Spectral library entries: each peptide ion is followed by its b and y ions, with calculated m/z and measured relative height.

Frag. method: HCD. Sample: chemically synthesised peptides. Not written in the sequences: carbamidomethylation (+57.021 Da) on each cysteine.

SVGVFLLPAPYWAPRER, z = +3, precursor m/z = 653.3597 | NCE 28
175.119   2.5 y1, 187.108   13.0 b2,
244.129   21.8 b3, 304.162   5.0 y2,
343.198   9.3 b4, 490.266   2.2 b5,
537.778   7.1 y8++, 557.315   1.1 y4,
573.296   1.8 y9++, 603.350   1.5 b6,
621.823   100.0 y10++, 628.353   0.9 y5,
678.365   36.9 y11++, 716.434   1.3 b7,
734.907   36.9 y12++, 808.441   89.0 y13++,
814.432   0.6 y6, 857.975   4.0 y14++,
886.486   45.6 y15++, 1074.548   1.0 y8,
1145.585   0.2 y9, 1242.638   2.1 y10

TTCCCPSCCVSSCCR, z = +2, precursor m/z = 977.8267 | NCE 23
495.180   11.0 y3, 523.164   12.0 b4,
582.212   11.9 y4, 669.244   49.9 y5,
683.195   21.3 b5, 716.748   6.8 y11++,
796.764   15.2 y12++, 876.779   72.1 y13++,
928.343   19.0 y7, 1027.310   6.5 b8,
1088.374   14.2 y8, 1272.459   100.0 y10,
1286.409   13.9 b10, 1373.441   8.4 b11,
1432.490   33.6 y11, 1592.520   13.5 y12

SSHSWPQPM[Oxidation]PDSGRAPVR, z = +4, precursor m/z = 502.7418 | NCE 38
175.071   1.4 b2, 175.119   53.8 y1,
186.124   3.5 y3++, 274.187   2.2 y2,
312.130   15.5 b3, 341.651   11.7 b6++,
371.240   7.3 y3, 371.720   71.6 y7++,
399.162   21.4 b4, 400.205   7.1 y11+++,
429.233   6.9 y8++, 442.277   9.5 y4,
477.759   100.0 y9++, 551.277   7.5 y10++,
585.242   23.8 b5, 599.803   29.5 y11++,
742.432   3.4 y7, 810.353   6.1 b7,
954.512   5.9 y9

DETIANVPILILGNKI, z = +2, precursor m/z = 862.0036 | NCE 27
245.077   10.3 b2, 346.124   21.6 b3,
431.261   15.5 y4, 530.246   18.9 b5,
544.345   27.4 y5, 644.289   11.5 b6,
743.357   25.3 b7, 980.650   100.0 y9,
1079.719   20.2 y10, 1193.762   21.4 y11,
1264.799   14.0 y12

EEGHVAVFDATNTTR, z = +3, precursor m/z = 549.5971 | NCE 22
175.119   6.7 y1, 276.167   8.6 y2,
296.656   23.1 y5++, 312.143   8.7 b6++,
361.677   6.9 b7++, 377.214   21.2 y3,
389.688   11.5 y7++, 435.211   15.6 b8++,
463.222   33.1 y8++, 491.257   91.6 y4,
492.725   35.6 b9++, 528.243   24.1 b10++,
552.241   9.9 b5, 592.305   100.0 y5,
623.278   20.0 b6, 663.342   41.6 y6,
722.347   56.0 b7, 778.369   56.5 y7,
869.415   18.6 b8, 925.437   14.8 y8,
984.442   19.9 b9

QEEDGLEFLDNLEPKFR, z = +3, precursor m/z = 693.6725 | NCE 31
175.119   8.6 y1, 258.108   13.4 b2,
274.171   11.7 y4++, 322.187   10.7 y2,
387.151   1.9 b3, 395.235   1.9 y6++,
450.282   3.8 y3, 452.256   13.9 y7++,
509.769   24.7 y8++, 547.335   100.0 y4,
559.199   1.5 b5, 566.311   28.8 y9++,
639.846   50.2 y10++, 676.378   45.7 y5,
704.367   45.0 y11++, 760.909   10.1 y12++,
789.420   40.1 y13++, 801.326   7.2 b7,
846.933   20.2 y14++, 903.505   27.6 y7,
911.455   18.6 y15++, 948.395   3.9 b8,
975.976   4.5 y16++, 1018.532   51.2 y8,
1131.616   19.0 y9, 1278.684   10.0 y10,
1407.727   3.4 y11

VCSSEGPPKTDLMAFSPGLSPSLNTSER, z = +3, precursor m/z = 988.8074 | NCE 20
175.119   1.5 y1, 260.106   4.4 b2,
347.138   1.4 b3, 391.194   1.4 y3,
434.170   0.7 b4, 452.230   8.1 y8++,
492.241   1.8 y4, 495.746   3.9 y9++,
563.213   3.0 b5, 606.284   4.4 y5,
620.234   2.2 b6, 629.325   100.0 y12++,
636.300   1.2 b12++, 672.841   27.9 y13++,
701.821   2.6 b13++, 737.339   11.5 b14++,
746.376   4.6 y14++, 806.400   2.0 y7,
810.873   11.2 b15++, 847.414   1.0 y16++,
854.389   26.7 b16++, 902.916   3.3 b17++,
903.453   51.2 y8, 931.427   6.0 b18++,
942.435   1.0 b9, 961.470   0.9 y18++,
987.969   11.0 b19++, 990.485   37.0 y9,
1031.485   13.6 b20++, 1043.483   0.6 b10,
1076.041   0.6 y20++, 1103.569   4.8 y10,
1158.510   1.0 b11, 1160.591   9.1 y11,
1173.094   1.8 y22++, 1180.069   0.5 b23++,
1201.605   2.3 y23++, 1257.643   59.9 y12,
1271.594   1.3 b12, 1344.675   14.1 y13,
1353.158   2.9 y26++, 1402.634   3.6 b13,
1473.671   5.1 b14, 1491.744   4.1 y14,
1562.781   1.0 y15, 1620.740   7.3 b15,
1707.772   16.5 b16